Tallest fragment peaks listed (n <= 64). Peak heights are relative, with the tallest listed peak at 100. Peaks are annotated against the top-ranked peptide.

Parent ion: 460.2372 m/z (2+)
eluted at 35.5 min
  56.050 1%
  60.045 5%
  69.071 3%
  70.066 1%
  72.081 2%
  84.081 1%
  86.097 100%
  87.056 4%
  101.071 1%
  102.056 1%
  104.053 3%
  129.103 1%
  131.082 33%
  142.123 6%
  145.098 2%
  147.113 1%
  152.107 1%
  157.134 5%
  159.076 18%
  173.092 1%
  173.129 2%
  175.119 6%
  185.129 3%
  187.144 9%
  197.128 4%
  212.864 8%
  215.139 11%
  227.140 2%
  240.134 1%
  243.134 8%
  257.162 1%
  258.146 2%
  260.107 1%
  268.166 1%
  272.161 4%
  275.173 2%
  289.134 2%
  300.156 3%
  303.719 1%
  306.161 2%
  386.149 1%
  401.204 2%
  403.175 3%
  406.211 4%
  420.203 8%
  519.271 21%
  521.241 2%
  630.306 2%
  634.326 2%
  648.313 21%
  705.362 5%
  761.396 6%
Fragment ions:
86.097 → immonium L/I
131.082 → a2
519.271 → y4
648.313 → y5
159.076 → b2
420.203 → y3
243.134 → internal LE
175.119 → y1
761.396 → y6
157.134 → internal AL-CO
60.045 → a1
272.161 → b3
87.056 → immonium N
104.053 → immonium M
185.129 → internal AL
403.175 → y3-NH3
72.081 → immonium V
630.306 → y5-H2O
401.204 → b4
306.161 → y2
289.134 → y2-NH3
102.056 → immonium E
Proposed peptide: SALEVNMR
Confidence in the match: secure, 99%
Other contenders: none close
Modified residues: none | Molecular formula: C37H66N12O13S | Monoisotopic mass: 918.4593 Da | Order taken from the database: S1-A2
Likely interfering peptide: ITALDMQK, charge 2, m/z 460.25; its peaks: y1 147.113, b2 215.139, y2 275.173, y3 406.211, y4 521.241, y5 634.326, y6 705.362

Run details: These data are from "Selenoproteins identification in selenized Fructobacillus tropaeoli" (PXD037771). Origin (species): Fructobacillus tropaeoli. The study examines how the lactic acid bacterium Fructobacillus tropaeoli CRL 2034 makes selenoproteins. Cells were grown with 0 or 5 ppm selenium, and their cell-free extracts were separated by size-exclusion chromatography with selenium detection by ICP-MS. The main selenium peak was then digested and analysed by shotgun proteomics. Recorded for this sample: strain: CRL 2034; material: cell-free extract; medium: MRSf; time: 24 h growth; extract: size-exclusion chromatography selenium peak fraction, trypsin digest. Digestion protease: trypsin. Fragmentation by HCD; spectra measured on Q Exactive HF.